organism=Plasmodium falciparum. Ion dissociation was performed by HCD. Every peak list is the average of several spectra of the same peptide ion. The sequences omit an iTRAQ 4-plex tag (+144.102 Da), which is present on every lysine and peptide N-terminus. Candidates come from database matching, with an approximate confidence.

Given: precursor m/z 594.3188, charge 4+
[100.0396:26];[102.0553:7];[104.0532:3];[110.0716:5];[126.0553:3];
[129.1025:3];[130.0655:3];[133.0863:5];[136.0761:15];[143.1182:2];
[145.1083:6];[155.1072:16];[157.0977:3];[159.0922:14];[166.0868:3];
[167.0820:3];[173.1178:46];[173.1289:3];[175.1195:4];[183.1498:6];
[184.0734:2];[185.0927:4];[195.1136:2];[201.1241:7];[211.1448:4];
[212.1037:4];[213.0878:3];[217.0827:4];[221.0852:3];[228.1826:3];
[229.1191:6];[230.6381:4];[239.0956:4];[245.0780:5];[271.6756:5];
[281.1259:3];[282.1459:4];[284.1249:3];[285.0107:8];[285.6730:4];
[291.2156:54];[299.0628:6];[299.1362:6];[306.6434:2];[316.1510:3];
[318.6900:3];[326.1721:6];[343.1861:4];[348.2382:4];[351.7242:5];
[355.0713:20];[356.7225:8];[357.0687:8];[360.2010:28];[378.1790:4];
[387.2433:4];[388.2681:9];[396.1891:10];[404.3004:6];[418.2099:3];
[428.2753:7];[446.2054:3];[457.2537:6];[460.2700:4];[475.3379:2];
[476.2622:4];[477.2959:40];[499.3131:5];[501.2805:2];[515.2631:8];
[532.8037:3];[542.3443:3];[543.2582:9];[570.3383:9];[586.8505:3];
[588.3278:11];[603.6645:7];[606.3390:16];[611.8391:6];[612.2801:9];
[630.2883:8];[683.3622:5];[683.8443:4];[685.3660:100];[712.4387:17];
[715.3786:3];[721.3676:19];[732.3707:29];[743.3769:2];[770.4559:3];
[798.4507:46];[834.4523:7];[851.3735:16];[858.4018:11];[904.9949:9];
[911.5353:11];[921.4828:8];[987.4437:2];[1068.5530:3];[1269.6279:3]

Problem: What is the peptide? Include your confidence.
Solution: TNPLDLLPPSNFSLDEWK (99%)

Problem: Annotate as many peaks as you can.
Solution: 102.06 (imm(E)) | 145.11 (whole tag) | 157.10 (internal PS-28) | 159.09 (imm(W)) | 167.08 (internal PS-18) | 173.13 (internal SL-28) | 183.15 (internal PL-28) | 185.09 (internal PS) | 195.11 (internal PP) | 201.12 (internal SL) | 211.14 (internal PL) | 212.10 (internal NP) | 217.08 (internal DE-28) | 229.12 (internal LD) | 230.64 (y_2-17^2) | 245.08 (internal DE) | 281.13 (internal PSN-18) | 282.15 (internal PPS) | 291.22 (y_1) | 299.14 (internal PSN) | 316.15 (internal SLD) | 326.17 (internal PLD) | 360.20 (b_2) | 396.19 (internal PPSN) | 446.21 (internal PSNF) | 457.25 (b_3) | 460.27 (y_2-17) | 477.30 (y_2) | 542.34 (a_4) | 543.26 (internal PPSNF) | 570.34 (b_4) | 588.33 (y_3-18) | 606.34 (y_3) | 630.29 (internal PPSNFS) | 683.84 (y_10^2) | 685.37 (b_5) | 721.37 (y_4) | 732.37 (y_11^2) | 770.46 (a_6) | 798.45 (b_6) | 834.45 (y_5) | 911.54 (b_7) | 921.48 (y_6) | 1068.55 (y_7) | 1269.63 (y_9)

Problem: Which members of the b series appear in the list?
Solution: b2, b3, b4, b5, b6 and b7.

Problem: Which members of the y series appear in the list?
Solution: y1, y2, y3, y4, y5, y6, y7, y9, y10 and y11.

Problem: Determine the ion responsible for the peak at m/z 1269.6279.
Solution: The peak at m/z 1269.6279 is the ion y_9, which here means the last 9 residues (SNFSLDEWK), charge 1+.